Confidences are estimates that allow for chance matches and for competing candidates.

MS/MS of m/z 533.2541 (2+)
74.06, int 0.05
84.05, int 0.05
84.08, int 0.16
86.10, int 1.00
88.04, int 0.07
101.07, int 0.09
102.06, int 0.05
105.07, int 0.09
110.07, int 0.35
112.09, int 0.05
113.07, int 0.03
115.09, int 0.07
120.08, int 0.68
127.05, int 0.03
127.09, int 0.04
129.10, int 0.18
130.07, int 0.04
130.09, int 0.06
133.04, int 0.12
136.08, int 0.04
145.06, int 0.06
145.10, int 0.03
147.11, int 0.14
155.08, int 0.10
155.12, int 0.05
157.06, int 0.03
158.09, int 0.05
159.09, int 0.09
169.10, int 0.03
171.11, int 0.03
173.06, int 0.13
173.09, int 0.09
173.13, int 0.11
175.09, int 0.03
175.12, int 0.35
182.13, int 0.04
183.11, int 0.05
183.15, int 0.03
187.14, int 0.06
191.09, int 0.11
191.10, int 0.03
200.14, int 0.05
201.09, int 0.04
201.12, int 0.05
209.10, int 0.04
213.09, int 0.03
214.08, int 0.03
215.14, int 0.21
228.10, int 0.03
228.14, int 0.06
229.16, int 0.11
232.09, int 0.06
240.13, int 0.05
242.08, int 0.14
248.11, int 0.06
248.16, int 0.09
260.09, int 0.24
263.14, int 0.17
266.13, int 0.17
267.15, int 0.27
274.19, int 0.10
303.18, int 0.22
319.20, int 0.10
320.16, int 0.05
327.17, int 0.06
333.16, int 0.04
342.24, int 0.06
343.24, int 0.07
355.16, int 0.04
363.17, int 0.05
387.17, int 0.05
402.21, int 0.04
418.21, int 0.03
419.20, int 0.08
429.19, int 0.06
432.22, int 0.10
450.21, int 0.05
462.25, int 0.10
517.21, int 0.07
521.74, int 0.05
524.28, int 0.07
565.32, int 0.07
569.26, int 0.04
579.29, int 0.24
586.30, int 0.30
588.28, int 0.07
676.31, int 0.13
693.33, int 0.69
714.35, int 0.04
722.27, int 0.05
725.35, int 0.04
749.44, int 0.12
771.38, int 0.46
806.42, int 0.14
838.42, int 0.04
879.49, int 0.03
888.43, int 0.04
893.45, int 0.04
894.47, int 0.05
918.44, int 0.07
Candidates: {"DGSINFEQR": "near certain, 99%"}
Chemical formula: C44H68N14O17; Theoretical neutral mass: 1064.4887 Da; Precursor error: +4.7 ppm; Backbone bonds with an ion: 7 of 8; Protein match: Vitamin B12-dependent ribonucleotide reductase (nrdJ, A0ABY3YX39); Protein positions: 54-62; Organism: Streptomyces rimosus; Neutral mass: 1064.494 Da
Fragment matches: 84.05 imm. E-H2O; 86.10 imm. L/I; 88.04 a1; 101.07 imm. Q; 102.06 imm. E; 112.09 imm. R-NH3; 120.08 imm. F; 145.06 a2; 158.09 y1-NH3; 173.06 b2; 173.13 SI-CO internal; 175.12 y1; 183.11 SI-H2O internal; 200.14 IN-CO internal; 201.12 SI internal; 228.14 IN internal; 232.09 a3; 242.08 b3-H2O; 260.09 b3; 303.18 y2; 355.16 b4-H2O; 432.22 y3; 579.29 y4; 676.31 y5-NH3; 693.33 y5; 806.42 y6; 893.45 y7

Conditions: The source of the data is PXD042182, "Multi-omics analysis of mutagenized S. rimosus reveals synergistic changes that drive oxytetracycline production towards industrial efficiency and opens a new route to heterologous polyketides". The sample was taken from Streptomyces rimosus subsp. rimosus. Experimental condition: material: cells. Peptides were generated by digestion with trypsin. Instrument used: Q Exactive HF. The software merged each recognised isotope cluster into one peak at charge 1.